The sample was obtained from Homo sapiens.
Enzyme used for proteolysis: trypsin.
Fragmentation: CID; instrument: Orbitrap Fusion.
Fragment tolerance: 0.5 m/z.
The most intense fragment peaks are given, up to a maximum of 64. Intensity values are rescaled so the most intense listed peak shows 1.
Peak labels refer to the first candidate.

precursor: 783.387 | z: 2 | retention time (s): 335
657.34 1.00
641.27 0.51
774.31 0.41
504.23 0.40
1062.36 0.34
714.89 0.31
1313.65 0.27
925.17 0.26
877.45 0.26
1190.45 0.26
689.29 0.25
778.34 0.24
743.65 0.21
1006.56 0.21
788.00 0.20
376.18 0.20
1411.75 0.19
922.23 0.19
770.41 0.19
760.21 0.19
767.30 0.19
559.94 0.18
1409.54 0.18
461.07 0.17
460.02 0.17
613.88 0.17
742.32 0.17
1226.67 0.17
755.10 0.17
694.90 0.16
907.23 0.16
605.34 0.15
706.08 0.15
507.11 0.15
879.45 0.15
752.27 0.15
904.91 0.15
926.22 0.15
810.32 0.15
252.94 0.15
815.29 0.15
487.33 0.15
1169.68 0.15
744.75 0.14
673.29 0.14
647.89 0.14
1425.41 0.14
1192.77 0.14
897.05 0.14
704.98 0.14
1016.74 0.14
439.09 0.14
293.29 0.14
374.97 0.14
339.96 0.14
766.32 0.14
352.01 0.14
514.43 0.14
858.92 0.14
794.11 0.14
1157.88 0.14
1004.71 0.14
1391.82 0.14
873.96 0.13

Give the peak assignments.
b2 = 252.94; b3 = 339.96; y1 = 376.18; y2 = 504.23; y8++ = 613.88; y3 = 641.27; y9++ = 657.34; b6 = 689.29; y10++ = 714.89; a7 or y4-H2O = 760.21; parent-H2O++ = 774.31; y4 = 778.34; y5 = 877.45; b8-H2O = 907.23; b8 = 925.17; b8 isotope = 926.22; y6 = 1006.56; b9 = 1062.36; y7 = 1169.68; b10 = 1190.45; y8 = 1226.67; y9 = 1313.65

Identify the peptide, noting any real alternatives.
HDSGYEVHHQK(+229.16)
Confidence: confident

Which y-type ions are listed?
y1, y2, y3, y4, y5, y6, y7, y8, y9 and y10.

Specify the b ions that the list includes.
b2, b3, b6, b8, b9 and b10.

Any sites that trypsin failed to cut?
Missed cleavages: none.

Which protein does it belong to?
Amyloid-beta precursor protein (APP, P05067), residues 677 to 687.